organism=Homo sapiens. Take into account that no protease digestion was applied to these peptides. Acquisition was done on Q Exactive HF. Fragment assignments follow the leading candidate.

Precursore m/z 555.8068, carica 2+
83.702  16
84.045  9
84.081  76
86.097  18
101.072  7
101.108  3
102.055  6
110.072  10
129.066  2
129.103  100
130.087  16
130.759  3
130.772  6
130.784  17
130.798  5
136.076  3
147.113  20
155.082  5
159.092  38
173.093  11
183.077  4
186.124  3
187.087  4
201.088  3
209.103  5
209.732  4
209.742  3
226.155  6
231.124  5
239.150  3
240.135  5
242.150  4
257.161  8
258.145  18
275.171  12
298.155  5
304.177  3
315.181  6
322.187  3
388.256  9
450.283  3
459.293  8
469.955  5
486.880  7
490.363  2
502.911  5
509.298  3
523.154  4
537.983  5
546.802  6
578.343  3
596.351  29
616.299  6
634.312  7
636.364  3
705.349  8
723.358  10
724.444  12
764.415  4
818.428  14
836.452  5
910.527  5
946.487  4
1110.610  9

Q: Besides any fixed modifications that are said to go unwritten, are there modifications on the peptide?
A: No, nothing to report.

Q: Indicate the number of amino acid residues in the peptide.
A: 9 residues in total.

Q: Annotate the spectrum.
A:
147.113,y1
275.171,y2
388.256,y3
459.293,y4
596.351,y5
724.444,y6
910.527,y7
201.088,b2
723.358,b6
129.103,y1-H2O
130.087,y1-NH3
257.161,y2-H2O
258.145,y2-NH3
183.077,b2-H2O
634.312,b5-H2O
705.349,b6-H2O
818.428,b7-H2O
946.487,b8-H2O
102.055,a1
173.093,a2
546.802,precursor-H2O++
1110.610,precursor
209.103,HA internal
242.150,IQ internal
315.181,WK internal
322.187,HAI internal
450.283,KHAI internal
84.045,immonium E-H2O
84.081,immonium K-NH3
86.097,immonium L/I
101.072,immonium Q
101.108,immonium K
110.072,immonium H
159.092,immonium W

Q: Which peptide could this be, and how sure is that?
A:
1) EAWKHAIQK [99%]

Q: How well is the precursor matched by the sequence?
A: The calculated m/z equals 555.8064; accordingly, the error equals +0.8 ppm.